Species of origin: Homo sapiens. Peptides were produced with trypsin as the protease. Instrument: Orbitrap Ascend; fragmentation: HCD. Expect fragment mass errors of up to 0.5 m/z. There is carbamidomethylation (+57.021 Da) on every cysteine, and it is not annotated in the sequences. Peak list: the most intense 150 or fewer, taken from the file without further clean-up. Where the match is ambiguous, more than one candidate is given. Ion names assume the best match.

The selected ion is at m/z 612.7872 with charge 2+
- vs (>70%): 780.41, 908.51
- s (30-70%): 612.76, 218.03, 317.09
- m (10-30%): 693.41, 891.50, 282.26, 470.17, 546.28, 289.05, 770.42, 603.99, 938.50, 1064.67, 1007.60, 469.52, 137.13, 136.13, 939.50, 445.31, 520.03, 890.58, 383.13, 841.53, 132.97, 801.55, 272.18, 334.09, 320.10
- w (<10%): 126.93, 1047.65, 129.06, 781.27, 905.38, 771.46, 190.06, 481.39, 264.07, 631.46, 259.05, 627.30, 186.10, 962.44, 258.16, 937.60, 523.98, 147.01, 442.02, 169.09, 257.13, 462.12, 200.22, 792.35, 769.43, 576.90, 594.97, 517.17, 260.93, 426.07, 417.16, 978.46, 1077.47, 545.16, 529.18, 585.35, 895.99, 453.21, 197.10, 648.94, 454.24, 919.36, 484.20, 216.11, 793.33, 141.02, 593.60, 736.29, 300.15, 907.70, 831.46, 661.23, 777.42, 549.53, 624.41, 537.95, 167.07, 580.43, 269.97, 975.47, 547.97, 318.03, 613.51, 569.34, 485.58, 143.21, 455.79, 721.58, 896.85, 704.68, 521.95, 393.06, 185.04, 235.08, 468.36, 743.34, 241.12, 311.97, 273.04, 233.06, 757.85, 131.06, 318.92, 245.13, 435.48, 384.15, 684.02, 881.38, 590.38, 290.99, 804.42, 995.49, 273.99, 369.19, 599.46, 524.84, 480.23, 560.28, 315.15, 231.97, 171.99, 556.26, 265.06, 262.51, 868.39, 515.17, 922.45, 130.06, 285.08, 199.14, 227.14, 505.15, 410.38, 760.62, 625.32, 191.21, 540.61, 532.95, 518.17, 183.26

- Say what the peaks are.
  282.26: y2 +PR[Label:13C(6)15N(4)], 383.13: y3 +T, 546.28: y4 +Y, 693.41: y5 +F, 780.41: y6 +S, 908.51: y7 +Q, 1007.60: y8 +V, 1064.67: y9 +G, 218.03: b2 +CG, 317.09: b3 +V, 445.31: b4 +Q, 264.07: y2-H2O, 890.58: y7-H2O, 891.50: y7-NH3, 1047.65: y9-NH3, 132.97: a1, 190.06: a2, 289.05: a3, 603.99: prec-H2O^2, 136.13: immonium Y, 384.15: y3 isotope, 781.27: y6 isotope

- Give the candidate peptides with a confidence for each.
  * CGVQSFYTPR[Label:13C(6)15N(4)] (0.99)

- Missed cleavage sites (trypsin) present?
  No missed sites.